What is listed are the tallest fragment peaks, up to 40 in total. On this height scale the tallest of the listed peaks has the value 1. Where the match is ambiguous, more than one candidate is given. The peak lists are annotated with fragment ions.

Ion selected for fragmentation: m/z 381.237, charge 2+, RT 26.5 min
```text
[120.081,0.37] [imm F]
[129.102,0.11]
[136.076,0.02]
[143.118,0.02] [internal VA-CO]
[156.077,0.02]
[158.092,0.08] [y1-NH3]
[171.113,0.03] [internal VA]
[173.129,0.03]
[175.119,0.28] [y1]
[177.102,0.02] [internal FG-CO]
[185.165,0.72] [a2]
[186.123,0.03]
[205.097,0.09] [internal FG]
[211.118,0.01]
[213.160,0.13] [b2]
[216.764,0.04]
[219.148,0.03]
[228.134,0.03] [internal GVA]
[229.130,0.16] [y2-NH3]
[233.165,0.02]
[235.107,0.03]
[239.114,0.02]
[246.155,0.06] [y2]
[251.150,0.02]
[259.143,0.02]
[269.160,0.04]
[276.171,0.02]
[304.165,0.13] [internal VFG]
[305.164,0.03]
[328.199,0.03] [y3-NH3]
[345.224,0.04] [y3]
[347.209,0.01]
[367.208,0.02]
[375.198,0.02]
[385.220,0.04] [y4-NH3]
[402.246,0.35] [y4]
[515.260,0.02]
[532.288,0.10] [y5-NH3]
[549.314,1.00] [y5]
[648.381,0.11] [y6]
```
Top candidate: LVFGVAR 99%
Modified residues: none
Molecular formula: C36H60N10O8
Backbone bonds with an ion: 6 of 6
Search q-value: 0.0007
Measured neutral mass: 760.459 Da
Order not fixed by the main ion series: none

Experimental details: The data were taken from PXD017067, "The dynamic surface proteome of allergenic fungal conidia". Recorded for this sample: organism: Alternaria alternata; material: resting conidia. Digestion was done with trypsin. Measurements were performed with Q Exactive as the instrument.